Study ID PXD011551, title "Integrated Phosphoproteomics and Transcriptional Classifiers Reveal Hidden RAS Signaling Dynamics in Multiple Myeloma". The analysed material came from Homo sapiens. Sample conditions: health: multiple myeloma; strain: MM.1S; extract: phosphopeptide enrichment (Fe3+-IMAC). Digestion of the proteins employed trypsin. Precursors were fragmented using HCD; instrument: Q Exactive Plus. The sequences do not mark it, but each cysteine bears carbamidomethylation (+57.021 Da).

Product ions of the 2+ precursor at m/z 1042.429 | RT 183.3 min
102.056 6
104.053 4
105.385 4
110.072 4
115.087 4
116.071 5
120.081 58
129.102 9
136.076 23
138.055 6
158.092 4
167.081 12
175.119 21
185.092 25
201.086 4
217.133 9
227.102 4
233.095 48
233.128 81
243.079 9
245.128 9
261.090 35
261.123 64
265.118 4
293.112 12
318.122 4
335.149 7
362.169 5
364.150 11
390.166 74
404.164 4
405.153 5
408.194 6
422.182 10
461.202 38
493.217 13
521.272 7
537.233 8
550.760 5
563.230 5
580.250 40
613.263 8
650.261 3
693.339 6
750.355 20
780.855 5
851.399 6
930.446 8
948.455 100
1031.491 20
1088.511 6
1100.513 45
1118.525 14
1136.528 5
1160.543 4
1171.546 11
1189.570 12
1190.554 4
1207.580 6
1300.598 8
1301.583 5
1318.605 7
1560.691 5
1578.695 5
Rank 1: EMFPYEAST(ph)PTGISASCR
ID confidence: 0.75
Lower-ranked matches: EMFPYEAS(ph)TPTGISASCR, probability 0.15; EMFPY(ph)EASTPTGISASCR, probability 0.10
From protein: Lamina-associated polypeptide 2, isoforms beta/gamma (TMPO, P42167); Protein's organism: Homo sapiens; Observed mass: 2082.843 Da
Matched peaks (best match): 102.056: a1; 104.053: immonium M; 120.081: immonium F; 136.076: immonium Y; 158.092: y1-NH3; 175.119: y1; 201.086: int EA; 217.133: int FP-CO; 233.095: a2; 233.128: int PY-CO; 243.079: b2-H2O; 245.128: int FP; 261.090: b2; 261.123: int PY; 265.118: int YE-CO; 293.112: int YE; 318.122: y2-NH3; 335.149: y2; 364.150: int YEA; 390.166: int PYE; 405.153: y3-NH3; 408.194: int FPY; 422.182: y3; 461.202: int PYEA; 493.217: y4; 537.233: int FPYE; 580.250: y5; 650.261: b5-H2O; 693.339: y6; 750.355: y7; 851.399: y8; 930.446: y9-H2O; 948.455: y9; 1031.491: y10-H3PO4; 1118.525: y11-H3PO4; 1189.570: y12-H3PO4; 1318.605: y13-H3PO4